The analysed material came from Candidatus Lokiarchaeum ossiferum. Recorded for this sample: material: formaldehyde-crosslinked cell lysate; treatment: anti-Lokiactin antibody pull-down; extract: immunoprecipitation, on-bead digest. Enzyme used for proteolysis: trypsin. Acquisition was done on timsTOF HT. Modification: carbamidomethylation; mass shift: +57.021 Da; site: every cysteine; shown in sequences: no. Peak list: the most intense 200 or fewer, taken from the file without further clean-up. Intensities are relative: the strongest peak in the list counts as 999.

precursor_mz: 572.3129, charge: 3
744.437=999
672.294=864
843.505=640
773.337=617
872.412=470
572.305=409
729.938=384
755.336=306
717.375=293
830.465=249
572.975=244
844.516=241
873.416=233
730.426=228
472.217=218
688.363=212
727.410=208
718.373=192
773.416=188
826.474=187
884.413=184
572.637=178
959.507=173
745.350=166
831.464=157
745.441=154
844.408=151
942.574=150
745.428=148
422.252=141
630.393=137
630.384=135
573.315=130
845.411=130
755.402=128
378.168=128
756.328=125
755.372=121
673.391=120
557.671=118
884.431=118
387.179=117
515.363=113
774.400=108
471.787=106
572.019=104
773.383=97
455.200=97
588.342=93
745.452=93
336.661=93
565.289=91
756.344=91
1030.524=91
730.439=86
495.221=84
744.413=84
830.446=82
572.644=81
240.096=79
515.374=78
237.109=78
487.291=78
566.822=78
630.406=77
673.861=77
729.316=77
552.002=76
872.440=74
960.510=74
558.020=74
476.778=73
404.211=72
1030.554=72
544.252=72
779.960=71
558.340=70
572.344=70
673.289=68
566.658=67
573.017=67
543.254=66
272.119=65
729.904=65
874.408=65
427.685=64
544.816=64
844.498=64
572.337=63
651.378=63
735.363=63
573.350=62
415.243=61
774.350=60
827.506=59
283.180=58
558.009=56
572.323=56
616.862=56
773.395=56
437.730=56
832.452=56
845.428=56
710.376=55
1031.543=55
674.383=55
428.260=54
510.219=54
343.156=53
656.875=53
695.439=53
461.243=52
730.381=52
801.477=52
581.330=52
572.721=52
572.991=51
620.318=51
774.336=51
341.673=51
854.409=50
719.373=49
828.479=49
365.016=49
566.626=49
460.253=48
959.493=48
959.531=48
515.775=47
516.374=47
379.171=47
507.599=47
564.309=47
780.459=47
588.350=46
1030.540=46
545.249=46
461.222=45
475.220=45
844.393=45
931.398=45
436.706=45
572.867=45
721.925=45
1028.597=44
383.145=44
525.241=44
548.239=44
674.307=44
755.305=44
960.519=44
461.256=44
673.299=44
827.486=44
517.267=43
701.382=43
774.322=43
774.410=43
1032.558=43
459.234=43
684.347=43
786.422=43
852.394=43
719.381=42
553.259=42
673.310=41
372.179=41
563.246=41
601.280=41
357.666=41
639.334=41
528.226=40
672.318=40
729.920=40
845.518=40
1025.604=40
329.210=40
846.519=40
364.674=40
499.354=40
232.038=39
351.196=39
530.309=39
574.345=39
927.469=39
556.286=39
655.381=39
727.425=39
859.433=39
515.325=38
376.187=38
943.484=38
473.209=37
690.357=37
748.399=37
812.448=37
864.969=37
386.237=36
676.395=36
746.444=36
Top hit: RADEAETVVNDVIKR
Confidence: almost certain
Competing matches: nothing close
Modifications: none
Chemical formula: C71H123N23O26
Monoisotopic mass: 1713.9010 Da
Precursor error: +9.3 ppm
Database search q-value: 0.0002
Taxon: Candidatus Lokiarchaeum
Precursor neutral mass: 1713.917 Da
Order taken from the database: R1-E4, V12-R15
Fragment assignments: y_4 515.363, y_5 630.393, y_6 744.437, y_7 843.505, y_7++ 422.252, y_8 942.574, y_8++ 471.787, b_4 472.217, b_5 543.254, b_6 672.294, b_7 773.337, b_7++ 387.179, b_8 872.412, b_8++ 436.706, y_6-NH3 727.410, y_7-NH3 826.474, y_9-H2O 1025.604, b_5-H2O 525.241, b_7-H2O 755.336, b_7-NH3 756.328, b_7-H2O++ 378.168, b_8-H2O 854.409, a_7 745.350, parent-NH3+++ 566.626, parent+++ 572.305, b_6 isotope 673.299, y_6 isotope 745.441, y_6 2nd isotope 746.444, b_8 isotope 873.416
Likely also present: LAELEEALQK (2+, m/z 572.32): y_6 717.375, y_7 830.465, y_8 959.507, y_9 1030.540